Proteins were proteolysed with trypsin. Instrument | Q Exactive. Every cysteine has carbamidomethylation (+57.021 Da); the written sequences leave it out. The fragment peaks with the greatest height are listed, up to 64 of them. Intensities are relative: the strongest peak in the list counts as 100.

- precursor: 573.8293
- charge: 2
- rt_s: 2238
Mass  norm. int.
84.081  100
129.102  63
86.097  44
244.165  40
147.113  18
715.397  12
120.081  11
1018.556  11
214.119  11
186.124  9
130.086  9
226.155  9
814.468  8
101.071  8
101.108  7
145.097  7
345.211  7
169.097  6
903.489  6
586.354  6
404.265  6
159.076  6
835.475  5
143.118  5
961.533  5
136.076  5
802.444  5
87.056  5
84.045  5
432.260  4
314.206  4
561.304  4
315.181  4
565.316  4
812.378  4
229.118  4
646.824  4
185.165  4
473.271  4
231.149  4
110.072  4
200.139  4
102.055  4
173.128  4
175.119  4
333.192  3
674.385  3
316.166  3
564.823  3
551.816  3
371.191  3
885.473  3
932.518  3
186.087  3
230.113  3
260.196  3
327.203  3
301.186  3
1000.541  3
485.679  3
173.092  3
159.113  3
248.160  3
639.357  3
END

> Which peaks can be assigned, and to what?
84.05 = imm. E-18 | 84.08 = imm. K-17 | 86.10 = imm. L/I | 101.07 = imm. Q | 101.11 = a1 | 102.06 = imm. E | 120.08 = imm. F | 129.10 = y1-18 | 130.09 = y1-17 | 147.11 = y1 | 169.10 = b2-17 | 186.12 = b2 | 226.16 = y2-18 | 229.12 = int(VE) | 230.11 = int(QT) | 244.17 = y2 | 315.18 = b3-18 | 316.17 = b3-17 | 327.20 = y3-18 | 333.19 = b3 | 345.21 = y3 | 371.19 = int(EIQ) | 404.27 = a4 | 432.26 = b4 | 473.27 = y4 | 561.30 = b5 | 564.82 = prec-18^2 | 565.32 = prec-17^2 | 586.35 = y5 | 674.39 = b6 | 715.40 = y6 | 802.44 = b7 | 814.47 = y7 | 885.47 = b8-18 | 903.49 = b8 | 961.53 = y8 | 1000.54 = b9 | 1018.56 = y9

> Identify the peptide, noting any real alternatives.
1. KGFVEIQTPK | 99%